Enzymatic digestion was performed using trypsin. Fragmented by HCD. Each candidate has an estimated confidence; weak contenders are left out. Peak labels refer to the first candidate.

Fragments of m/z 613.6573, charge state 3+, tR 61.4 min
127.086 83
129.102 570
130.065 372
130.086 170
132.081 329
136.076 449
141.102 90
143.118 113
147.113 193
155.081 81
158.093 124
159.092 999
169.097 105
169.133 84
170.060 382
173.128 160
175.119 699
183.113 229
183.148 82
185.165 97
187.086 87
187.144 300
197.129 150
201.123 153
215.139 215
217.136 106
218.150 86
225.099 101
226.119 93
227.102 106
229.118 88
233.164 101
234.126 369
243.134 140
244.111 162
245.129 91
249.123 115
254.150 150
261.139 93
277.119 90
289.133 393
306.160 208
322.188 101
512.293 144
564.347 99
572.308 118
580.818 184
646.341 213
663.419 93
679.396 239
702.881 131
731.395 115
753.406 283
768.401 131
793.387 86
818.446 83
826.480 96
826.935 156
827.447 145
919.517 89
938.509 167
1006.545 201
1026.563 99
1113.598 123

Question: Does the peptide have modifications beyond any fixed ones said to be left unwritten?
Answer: No, nothing to report.

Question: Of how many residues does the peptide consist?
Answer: Length: 14 residues.

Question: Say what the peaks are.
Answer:
175.119 → y1
322.188 → y2
679.396 → y5
512.293 → y8++
580.818 → y9++
646.341 → y10++
702.881 → y11++
753.406 → y12++
826.935 → y13++
158.093 → y1-NH3
919.517 → y7-NH3
1006.545 → y8-NH3
572.308 → y9-NH3++
306.160 → a2
159.092 → W immonium

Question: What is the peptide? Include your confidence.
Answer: WFTLMHSTRPFIFR
Conf.: very strong, 99%